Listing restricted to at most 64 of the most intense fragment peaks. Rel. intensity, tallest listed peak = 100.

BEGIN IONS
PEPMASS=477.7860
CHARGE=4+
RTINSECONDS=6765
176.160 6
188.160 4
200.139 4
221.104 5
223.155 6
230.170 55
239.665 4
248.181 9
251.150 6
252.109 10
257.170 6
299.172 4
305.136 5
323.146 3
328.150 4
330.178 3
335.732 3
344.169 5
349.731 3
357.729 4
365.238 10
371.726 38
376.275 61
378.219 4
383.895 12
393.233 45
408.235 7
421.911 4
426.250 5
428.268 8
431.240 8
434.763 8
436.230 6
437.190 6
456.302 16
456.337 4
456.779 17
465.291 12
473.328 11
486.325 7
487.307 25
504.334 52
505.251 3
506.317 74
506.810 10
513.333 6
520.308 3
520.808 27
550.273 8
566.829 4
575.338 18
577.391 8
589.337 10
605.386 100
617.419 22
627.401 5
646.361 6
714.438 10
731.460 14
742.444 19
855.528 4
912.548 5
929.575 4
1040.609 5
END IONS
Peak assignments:
internal-HL-CO: 223.155
tag ion: 230.170
internal-HL: 251.150
internal-HN: 252.109
internal-LGQ: 299.172
internal-GQH: 323.146
a1: 365.238
b4++: 371.726
y1: 376.275
b1: 393.233
y5-NH3++: 426.250
b5++: 428.268
b9+++: 431.240
y5++: 434.763
internal-HLGQ: 436.230
internal-GQHN: 437.190
b6++: 456.779
y2-H2O: 486.325
y2-NH3: 487.307
y2: 504.334
b2: 506.317
b7++: 520.808
y8-NH3++: 575.338
a3: 577.391
b8++: 589.337
b3: 605.386
y3: 617.419
b9++: 646.361
y4-NH3: 714.438
y4: 731.460
b4: 742.444
b5: 855.528
b6: 912.548
b7: 1040.609
Proposed sequence: (+229.16)-YIVHLGQHNLQK(+229.16)
Confidence: 99%
Next best: none found
Mods: a TMT 6/10/11-plex tag on the N-terminus and a TMT 6/10/11-plex tag on K12
Formula: C82[13C]8H144N22[15N]2O21
Calculated monoisotopic mass: 1907.1147 Da
Error: +0.1 ppm
Share of listed intensity explained: 80%
Taxon: Homo sapiens
Neutral mass: 1907.115 Da

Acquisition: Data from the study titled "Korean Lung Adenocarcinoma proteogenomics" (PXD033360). Origin (species): Homo sapiens. Recorded for this sample: material: lung tissue; clinical group: never-smoker lung adenocarcinoma without EGFR or ALK alteration; extract: tryptic peptides, high-pH reversed-phase fraction, global proteome; fraction: 23. Digestion protease: trypsin. Instrument used: Q Exactive. Fragmentation used: HCD.